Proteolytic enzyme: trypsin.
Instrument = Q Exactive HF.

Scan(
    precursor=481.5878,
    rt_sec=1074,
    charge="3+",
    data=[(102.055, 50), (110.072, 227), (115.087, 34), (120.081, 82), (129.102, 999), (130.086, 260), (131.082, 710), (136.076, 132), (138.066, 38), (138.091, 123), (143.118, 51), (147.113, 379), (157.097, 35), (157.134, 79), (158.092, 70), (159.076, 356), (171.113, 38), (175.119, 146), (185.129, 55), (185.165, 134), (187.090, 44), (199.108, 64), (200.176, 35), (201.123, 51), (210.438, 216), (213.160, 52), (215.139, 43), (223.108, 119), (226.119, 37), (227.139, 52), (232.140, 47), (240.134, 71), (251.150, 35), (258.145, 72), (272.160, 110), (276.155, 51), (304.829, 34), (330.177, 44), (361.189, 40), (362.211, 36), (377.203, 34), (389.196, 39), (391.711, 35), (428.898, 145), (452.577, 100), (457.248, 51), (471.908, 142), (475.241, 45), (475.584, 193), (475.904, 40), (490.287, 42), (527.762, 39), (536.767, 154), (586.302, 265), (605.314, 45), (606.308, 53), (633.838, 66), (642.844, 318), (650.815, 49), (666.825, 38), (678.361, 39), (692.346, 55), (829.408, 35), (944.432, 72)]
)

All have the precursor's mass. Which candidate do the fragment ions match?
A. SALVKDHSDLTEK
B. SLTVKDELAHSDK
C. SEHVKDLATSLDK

A, that is, SALVKDHSDLTEK.

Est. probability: 99%
Matched peaks: 129.102 y1-H2O, 131.082 a2, 147.113 y1, 159.076 b2, 642.844 y11²⁺, 586.302 y10²⁺, 130.086 y1-NH3, 110.072 Imm-H, 475.584 p-H2O³⁺, 536.767 y9²⁺, 428.898 y11³⁺, 185.165 LV-CO internal, 272.160 b3, 452.577 y12³⁺, 157.134 AL-CO internal, 258.145 y2-H2O, 944.432 y8, 633.838 y11-H2O²⁺, 185.129 AL internal, 692.346 y6, 213.160 LV internal, 276.155 y2, 102.055 Imm-E, 605.314 y5, 215.139 LT internal, 490.287 y4, 678.361 y12²⁺, 527.762 y9-H2O²⁺, 829.408 y7, 377.203 y3